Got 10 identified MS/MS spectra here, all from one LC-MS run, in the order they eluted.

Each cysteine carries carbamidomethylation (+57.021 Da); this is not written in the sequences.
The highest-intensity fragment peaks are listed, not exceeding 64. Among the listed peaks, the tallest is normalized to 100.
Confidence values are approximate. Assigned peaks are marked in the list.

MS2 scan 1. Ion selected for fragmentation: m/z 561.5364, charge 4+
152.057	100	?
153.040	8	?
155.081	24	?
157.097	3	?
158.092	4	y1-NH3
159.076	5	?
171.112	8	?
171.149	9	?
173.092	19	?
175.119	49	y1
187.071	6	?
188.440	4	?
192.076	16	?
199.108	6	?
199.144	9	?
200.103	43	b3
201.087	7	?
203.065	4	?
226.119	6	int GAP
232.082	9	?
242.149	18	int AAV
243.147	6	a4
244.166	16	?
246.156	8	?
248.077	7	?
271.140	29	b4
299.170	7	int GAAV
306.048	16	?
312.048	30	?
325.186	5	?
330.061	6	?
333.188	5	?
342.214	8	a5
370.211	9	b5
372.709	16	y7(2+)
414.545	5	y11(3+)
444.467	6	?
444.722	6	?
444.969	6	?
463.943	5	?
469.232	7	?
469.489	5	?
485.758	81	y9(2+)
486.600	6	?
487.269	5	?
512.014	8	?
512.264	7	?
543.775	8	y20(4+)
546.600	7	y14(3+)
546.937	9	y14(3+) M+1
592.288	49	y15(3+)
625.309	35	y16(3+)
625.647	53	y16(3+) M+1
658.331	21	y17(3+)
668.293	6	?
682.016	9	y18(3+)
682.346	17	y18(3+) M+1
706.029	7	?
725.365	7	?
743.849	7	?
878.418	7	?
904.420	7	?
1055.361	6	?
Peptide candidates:
  AGAAVVHCHVRDPETGAPSRR	90%
Calculated mass: 2242.1138 Da | Precursor mass error: +1.2 ppm | Intensity explained: 53% | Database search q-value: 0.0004 | Source protein: NADPH dependent quinone reductase (SPO1435, Q5LTH9) | Neutral mass: 2242.116 Da | Order taken from the database: G2-A3, C8-V10, R11-D12, P13-E14, T15-R20

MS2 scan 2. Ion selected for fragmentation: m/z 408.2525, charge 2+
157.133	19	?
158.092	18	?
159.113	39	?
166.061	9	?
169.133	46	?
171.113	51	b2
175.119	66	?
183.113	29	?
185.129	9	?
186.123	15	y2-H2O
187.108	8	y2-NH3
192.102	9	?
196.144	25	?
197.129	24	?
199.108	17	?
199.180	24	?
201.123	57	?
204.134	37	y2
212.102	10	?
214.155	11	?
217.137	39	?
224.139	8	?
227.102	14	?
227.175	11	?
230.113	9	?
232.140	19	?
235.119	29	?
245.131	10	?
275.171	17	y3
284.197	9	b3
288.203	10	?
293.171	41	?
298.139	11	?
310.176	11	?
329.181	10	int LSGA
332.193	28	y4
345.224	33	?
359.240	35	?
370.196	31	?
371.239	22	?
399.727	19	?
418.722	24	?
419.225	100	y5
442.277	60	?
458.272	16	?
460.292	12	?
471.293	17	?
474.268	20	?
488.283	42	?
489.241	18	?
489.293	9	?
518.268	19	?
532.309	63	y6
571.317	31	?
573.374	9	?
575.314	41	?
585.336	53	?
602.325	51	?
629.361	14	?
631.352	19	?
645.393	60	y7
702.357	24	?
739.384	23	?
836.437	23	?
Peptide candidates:
  AVILSGAGK	99%
Calculated mass: 814.4913 Da | Precursor mass error: -1.0 ppm | Intensity explained: 24% | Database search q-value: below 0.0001 | Source protein: Enoyl-CoA hydratase domain-containing protein 3, mitochondrial (SPO1687, Q5LSS9) | Neutral mass: 814.490 Da | Order taken from the database: A1-V2, G8-K9
Another precursor seems to contribute: LGDTPHLQEGR, 3+, precursor 408.21. Ions: y1 (175.119), y2 (232.140), y4 (489.241), y5 (602.325), y6 (739.384), y7 (836.437)

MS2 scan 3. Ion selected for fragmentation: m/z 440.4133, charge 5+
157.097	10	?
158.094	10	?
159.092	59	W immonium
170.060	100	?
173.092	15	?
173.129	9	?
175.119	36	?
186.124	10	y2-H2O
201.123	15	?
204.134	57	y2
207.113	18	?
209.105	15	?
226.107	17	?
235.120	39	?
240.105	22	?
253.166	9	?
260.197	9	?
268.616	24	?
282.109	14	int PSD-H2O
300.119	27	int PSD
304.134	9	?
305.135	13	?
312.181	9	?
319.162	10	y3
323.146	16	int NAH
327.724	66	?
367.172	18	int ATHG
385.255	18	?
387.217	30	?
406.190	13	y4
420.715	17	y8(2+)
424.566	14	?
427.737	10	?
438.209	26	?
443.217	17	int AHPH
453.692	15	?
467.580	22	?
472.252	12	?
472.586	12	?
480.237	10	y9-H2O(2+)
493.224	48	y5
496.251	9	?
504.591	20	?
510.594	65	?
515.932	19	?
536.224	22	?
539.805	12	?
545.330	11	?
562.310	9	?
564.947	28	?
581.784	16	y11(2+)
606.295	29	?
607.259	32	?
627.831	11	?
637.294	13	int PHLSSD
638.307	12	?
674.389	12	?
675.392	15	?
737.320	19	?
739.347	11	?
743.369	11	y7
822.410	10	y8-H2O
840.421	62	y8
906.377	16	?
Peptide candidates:
  WATHGAPSDINAHPHLSSDGK	90%
Calculated mass: 2197.0301 Da | Precursor mass error: +0.0 ppm | Intensity explained: 31% | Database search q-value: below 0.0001 | Source protein: Glutamine--fructose-6-phosphate aminotransferase [isomerizing] (glmS, Q5LL87) | Neutral mass: 2197.030 Da | Order taken from the database: W1-I10, N11-H13, H15-L16, G20-K21

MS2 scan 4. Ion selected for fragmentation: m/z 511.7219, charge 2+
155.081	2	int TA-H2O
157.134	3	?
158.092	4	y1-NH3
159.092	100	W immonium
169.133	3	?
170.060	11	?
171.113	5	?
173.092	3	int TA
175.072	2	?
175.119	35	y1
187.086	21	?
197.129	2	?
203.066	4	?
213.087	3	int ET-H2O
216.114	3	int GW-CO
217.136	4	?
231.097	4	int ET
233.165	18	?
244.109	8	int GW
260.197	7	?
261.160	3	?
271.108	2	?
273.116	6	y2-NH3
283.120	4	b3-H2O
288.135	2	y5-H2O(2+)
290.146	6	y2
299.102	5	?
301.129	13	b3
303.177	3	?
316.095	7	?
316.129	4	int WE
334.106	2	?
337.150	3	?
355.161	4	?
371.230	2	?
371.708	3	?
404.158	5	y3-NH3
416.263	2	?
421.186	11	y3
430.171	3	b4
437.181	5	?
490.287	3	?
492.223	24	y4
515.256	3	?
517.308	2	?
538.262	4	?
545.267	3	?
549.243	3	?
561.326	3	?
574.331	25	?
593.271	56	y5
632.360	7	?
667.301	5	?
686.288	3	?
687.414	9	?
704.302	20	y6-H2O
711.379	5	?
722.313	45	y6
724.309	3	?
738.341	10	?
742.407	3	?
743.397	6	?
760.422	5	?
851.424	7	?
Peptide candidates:
  GGWETAMDR	99%
Calculated mass: 1021.4287 Da | Precursor mass error: +0.5 ppm | Intensity explained: 61% | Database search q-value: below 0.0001 | Source protein: TRAP transporter, DctM subunit, putative (SPO2571, Q5LQC1) | Neutral mass: 1021.429 Da | Order taken from the database: G1-W3
Another precursor seems to contribute: FLQAATEIK, 2+, precursor 510.79. Ions: y2 (260.197), b2 (261.160), y4 (490.287), y5 (561.326), y6 (632.360), y7 (760.422)

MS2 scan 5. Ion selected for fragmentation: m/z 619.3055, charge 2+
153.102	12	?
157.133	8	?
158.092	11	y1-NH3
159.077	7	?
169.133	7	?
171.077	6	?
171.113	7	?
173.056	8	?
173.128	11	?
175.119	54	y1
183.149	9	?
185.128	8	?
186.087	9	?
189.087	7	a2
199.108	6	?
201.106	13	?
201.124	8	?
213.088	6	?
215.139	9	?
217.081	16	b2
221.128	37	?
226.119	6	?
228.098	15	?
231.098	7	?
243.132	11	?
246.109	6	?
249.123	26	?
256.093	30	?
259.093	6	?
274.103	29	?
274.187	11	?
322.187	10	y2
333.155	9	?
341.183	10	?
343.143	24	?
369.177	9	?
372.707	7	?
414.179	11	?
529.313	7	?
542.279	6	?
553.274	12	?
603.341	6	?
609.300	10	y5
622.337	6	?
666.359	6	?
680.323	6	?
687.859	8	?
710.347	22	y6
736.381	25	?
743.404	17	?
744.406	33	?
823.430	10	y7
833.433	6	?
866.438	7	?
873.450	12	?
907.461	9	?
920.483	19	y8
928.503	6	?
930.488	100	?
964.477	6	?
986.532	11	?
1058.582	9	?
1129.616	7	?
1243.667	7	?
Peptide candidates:
  TDTPLTSAEFR	99%
Calculated mass: 1236.5986 Da | Precursor mass error: -1.8 ppm | Intensity explained: 19% | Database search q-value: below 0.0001 | Source protein: D-isomer specific 2-hydroxyacid dehydrogenase family protein (SPO1570, Q5LT44) | Neutral mass: 1236.596 Da | Order taken from the database: T1-D2, S7-E9

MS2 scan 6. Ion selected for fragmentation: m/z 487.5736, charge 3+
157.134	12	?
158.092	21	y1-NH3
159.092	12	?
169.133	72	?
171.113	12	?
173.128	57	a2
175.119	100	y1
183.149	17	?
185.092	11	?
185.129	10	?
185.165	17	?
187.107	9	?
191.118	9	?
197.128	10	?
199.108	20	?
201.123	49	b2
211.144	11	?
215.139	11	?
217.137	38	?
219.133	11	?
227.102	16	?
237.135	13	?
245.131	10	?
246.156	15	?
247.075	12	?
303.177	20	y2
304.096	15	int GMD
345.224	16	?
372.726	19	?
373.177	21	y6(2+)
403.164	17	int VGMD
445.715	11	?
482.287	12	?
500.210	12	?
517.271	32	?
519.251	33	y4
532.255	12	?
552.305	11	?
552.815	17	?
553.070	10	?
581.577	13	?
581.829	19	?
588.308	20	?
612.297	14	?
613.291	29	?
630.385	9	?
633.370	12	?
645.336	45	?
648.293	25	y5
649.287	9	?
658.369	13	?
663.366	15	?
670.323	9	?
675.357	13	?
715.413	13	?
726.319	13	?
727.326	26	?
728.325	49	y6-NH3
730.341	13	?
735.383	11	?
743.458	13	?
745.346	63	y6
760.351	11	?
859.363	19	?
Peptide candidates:
  SLVGMDIPESEQR	99%
Calculated mass: 1459.6977 Da | Precursor mass error: +0.9 ppm | Intensity explained: 36% | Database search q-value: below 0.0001 | Source protein: Phenylalanine--tRNA ligase beta subunit (pheT, Q5LMS3) | Neutral mass: 1459.699 Da | Order taken from the database: S1-L2, V3-I7, S10-E11

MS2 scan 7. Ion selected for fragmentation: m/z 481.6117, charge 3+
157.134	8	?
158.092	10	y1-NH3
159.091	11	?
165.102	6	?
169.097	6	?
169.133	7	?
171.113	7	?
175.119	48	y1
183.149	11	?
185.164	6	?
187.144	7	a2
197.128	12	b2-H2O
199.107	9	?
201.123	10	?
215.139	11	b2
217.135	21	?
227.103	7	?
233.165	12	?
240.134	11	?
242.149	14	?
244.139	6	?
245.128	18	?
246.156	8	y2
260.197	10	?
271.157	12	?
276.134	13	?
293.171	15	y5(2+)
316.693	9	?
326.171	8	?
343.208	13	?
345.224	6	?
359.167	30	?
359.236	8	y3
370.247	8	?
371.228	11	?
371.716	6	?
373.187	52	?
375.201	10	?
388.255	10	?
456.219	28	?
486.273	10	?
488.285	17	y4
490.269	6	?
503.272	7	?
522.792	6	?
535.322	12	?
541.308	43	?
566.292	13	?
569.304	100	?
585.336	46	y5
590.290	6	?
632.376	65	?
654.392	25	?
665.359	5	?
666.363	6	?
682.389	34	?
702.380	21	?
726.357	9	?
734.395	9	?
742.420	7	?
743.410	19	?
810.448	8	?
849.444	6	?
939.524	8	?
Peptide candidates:
  ITLSTSGVVPEIAR	98%
Calculated mass: 1441.8140 Da | Precursor mass error: -0.5 ppm | Intensity explained: 18% | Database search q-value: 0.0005 | Source protein: Dual-specificity RNA methyltransferase RlmN (rlmN, Q5LN66) | Neutral mass: 1441.813 Da | Order taken from the database: I1-T2, L3-V9
Another precursor seems to contribute: SRDPLLQPFQLK, 3+, precursor 481.28. Ions: b2 (244.139), y2 (260.197), b3 (359.167), y3 (388.255), b4 (456.219), y4 (535.322), b5 (569.304), y5 (632.376), b6 (682.389), b7 (810.448)

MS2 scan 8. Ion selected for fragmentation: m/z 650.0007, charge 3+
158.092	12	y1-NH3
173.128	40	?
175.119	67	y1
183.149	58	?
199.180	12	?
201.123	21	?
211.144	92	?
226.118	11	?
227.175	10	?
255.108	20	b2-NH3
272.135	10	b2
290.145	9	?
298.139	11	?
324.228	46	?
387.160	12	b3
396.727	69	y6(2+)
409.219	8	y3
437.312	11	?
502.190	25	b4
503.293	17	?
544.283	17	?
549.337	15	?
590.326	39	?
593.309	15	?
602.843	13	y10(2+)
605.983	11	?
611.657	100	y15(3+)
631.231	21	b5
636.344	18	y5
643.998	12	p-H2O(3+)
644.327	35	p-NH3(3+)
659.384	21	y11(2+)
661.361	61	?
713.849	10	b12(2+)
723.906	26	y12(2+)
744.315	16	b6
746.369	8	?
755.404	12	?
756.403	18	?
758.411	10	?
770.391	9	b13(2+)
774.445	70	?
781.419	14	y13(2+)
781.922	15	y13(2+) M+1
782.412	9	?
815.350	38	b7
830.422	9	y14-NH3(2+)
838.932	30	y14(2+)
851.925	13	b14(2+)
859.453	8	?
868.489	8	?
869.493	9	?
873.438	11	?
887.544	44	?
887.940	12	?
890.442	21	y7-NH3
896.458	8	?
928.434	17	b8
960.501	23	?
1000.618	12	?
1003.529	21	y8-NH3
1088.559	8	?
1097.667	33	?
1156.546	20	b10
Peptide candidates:
  DRDDELAILDRNIYAR	99%
Calculated mass: 1946.9810 Da | Precursor mass error: -0.4 ppm | Intensity explained: 47% | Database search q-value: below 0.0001 | Source protein: DNA-directed RNA polymerase subunit beta (rpoB, Q5LMQ5) | Neutral mass: 1946.980 Da | Order taken from the database: L9-D10

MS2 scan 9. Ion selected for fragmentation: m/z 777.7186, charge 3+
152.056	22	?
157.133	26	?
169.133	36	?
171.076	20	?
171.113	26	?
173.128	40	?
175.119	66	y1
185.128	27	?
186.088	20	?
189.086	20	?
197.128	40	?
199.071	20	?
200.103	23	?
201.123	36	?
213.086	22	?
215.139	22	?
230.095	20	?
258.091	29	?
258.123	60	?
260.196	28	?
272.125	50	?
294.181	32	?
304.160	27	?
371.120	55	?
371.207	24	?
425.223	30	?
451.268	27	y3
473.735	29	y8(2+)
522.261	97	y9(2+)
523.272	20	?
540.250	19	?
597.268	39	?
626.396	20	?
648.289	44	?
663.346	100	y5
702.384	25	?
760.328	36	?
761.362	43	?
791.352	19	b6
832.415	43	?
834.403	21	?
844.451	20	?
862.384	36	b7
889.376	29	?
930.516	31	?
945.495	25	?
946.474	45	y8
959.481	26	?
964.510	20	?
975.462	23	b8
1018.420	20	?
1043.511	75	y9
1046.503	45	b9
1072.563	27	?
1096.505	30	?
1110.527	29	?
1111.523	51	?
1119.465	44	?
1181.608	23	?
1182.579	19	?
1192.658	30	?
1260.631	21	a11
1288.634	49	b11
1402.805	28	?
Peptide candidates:
  FGRWDEAIALEPPADPDLYR	90%
Calculated mass: 2330.1331 Da | Precursor mass error: +0.4 ppm | Intensity explained: 29% | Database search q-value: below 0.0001 | Source protein: TPR domain protein (SPO2072, Q5LRQ3) | Neutral mass: 2330.134 Da | Order taken from the database: F1-E6, L10-E11, P13-D15, P16-D17, L18-Y19

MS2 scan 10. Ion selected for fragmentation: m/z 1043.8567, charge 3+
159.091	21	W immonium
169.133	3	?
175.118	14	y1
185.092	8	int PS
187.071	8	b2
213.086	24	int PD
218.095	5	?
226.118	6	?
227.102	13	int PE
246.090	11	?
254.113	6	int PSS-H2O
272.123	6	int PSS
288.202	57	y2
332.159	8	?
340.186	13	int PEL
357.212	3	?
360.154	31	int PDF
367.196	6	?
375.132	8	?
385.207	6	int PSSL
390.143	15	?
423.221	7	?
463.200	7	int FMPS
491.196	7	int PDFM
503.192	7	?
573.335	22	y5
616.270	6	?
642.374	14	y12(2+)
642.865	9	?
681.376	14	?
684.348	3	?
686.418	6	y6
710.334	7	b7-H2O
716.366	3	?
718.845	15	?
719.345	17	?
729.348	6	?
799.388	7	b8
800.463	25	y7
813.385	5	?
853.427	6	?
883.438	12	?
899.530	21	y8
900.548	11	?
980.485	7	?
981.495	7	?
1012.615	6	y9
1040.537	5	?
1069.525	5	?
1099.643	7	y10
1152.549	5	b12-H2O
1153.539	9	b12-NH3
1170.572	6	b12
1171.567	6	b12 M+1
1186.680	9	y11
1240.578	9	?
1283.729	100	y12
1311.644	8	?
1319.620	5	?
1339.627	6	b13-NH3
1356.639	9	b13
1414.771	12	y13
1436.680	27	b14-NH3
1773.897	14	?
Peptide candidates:
  GETPELTATAAQWPDFMPSSLVNLGLDLR	99%
Calculated mass: 3128.5489 Da | Precursor mass error: -0.2 ppm | Intensity explained: 68% | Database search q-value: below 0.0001 | Source protein: Protein translocase subunit SecD (secD, Q5LR11) | Neutral mass: 3128.548 Da | Order taken from the database: G1-E2, T3-A8, T9-Q12, P14-F16, G25-D27

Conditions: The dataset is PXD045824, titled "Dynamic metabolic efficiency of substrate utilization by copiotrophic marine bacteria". Species listed for the study: Alteromonas macleodii and Ruegeria pomeroyi DSS-3. Experimental condition: strain: DSS-3; material: cells; medium: glucose + acetate. Proteins were proteolysed with trypsin. Data were collected on Orbitrap Fusion.